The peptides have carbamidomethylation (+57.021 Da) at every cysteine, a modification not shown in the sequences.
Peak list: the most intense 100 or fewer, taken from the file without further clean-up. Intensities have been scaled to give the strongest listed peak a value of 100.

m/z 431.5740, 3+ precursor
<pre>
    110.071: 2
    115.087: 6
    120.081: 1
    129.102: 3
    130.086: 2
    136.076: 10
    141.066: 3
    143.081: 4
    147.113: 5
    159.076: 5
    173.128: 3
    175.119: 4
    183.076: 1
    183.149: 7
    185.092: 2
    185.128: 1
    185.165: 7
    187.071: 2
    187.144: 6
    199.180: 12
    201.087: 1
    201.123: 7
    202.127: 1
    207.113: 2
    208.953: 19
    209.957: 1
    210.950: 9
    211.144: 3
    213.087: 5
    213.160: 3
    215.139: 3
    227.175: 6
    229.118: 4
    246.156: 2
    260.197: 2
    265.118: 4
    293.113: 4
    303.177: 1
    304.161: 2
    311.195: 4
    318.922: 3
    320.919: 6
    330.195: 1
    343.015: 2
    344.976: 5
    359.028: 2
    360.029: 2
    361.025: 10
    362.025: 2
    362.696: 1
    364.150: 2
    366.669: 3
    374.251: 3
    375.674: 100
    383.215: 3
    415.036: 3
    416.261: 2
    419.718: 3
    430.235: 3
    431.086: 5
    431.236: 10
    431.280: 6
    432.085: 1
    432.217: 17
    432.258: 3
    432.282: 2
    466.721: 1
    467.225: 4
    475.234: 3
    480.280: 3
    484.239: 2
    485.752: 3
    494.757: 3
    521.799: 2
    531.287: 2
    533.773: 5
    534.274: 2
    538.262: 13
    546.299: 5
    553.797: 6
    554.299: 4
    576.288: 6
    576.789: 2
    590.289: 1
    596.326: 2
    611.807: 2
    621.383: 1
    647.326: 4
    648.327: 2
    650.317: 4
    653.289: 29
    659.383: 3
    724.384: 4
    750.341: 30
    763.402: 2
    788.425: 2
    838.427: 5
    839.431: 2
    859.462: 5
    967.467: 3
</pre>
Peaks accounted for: 175.119: y(1); 246.156: y(2); 383.215: y(3); 596.326: y(5); 724.384: y(7); 362.696: y(7) 2+; 838.427: y(8); 419.718: y(8) 2+; 967.467: y(9); 484.239: y(9) 2+; 533.773: y(10) 2+; 227.175: b(2); 475.234: y(9)-H2O 2+; 199.180: a(2); 110.071: imm(H); 534.274: y(10) 2+ isotope; 839.431: y(8) isotope
Matches:
* LLVENGANVHAR	fairly high
PTMs: none | Molecular formula: C55H93N19O17 | Monoisotopic mass: 1291.6997 Da | Error: +0.4 ppm | Share of listed intensity explained: 11% | Backbone bonds with an ion: 8 of 11 | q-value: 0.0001 | Protein: Transient receptor potential cation channel subfamily V member 2 (TRPV2, Q9Y5S1) | Organism: Homo sapiens | Measured neutral mass: 1291.700 Da | Residues whose order the peaks leave open: G6-A7, N8-V9
Apparently also in the isolation window: LPDAYER (2+, m/z 432.22): 211.144: b(2); 304.161: y(2); 467.225: y(3); 538.262: y(4); 653.289: y(5); 750.341: y(6)

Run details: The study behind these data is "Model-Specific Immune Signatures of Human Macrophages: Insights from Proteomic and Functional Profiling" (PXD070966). The sample derives from Homo sapiens. Digested with trypsin. Fragmentation: HCD; instrument: Orbitrap Exploris 480.